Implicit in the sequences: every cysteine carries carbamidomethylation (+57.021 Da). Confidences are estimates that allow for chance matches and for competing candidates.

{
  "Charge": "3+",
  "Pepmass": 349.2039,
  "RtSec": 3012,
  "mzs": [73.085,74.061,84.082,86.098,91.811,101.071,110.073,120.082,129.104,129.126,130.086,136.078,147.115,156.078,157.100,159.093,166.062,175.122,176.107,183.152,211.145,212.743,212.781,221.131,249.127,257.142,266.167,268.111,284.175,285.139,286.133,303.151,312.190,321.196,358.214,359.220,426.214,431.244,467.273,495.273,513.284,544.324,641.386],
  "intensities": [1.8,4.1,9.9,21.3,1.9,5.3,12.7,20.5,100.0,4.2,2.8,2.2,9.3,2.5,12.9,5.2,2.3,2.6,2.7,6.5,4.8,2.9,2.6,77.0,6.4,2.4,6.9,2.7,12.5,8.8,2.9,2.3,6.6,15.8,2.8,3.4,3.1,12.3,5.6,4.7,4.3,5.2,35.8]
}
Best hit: GVTFPIFHK - 99%
Modifications: none
Elemental formula: C52H76N12O11
Theoretical neutral mass: 1044.5757 Da
Mass error: +13.6 ppm
Cleavages seen: 6 of 8
Specificity: one end was not made by the enzyme
Residues whose order the peaks leave open: G1-V2, T3-F4
Peak labels:
y_1^2+ 74.061
immonium K-NH3 84.082
immonium L/I 86.098
immonium H 110.073
immonium F 120.082
a_2 129.104
y_1-NH3 130.086
y_1 147.115
b_2 157.100
int PI-CO 183.152
int PI 211.145
int TF-CO 221.131
int TF 249.127
int FH-CO 257.142
y_2-H2O 266.167
y_2 284.175
int FH 285.139
y_5^2+ 321.196
int FPI 358.214
y_3 431.244
y_4 544.324
y_5 641.386

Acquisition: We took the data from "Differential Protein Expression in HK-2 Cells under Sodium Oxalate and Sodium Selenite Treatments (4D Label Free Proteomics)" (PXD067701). Species of origin: Homo sapiens. Conditions of this sample: strain: HK-2; material: cells. The proteins underwent trypsin digestion. For these measurements the instrument was Q Exactive and fragmentation was done by HCD.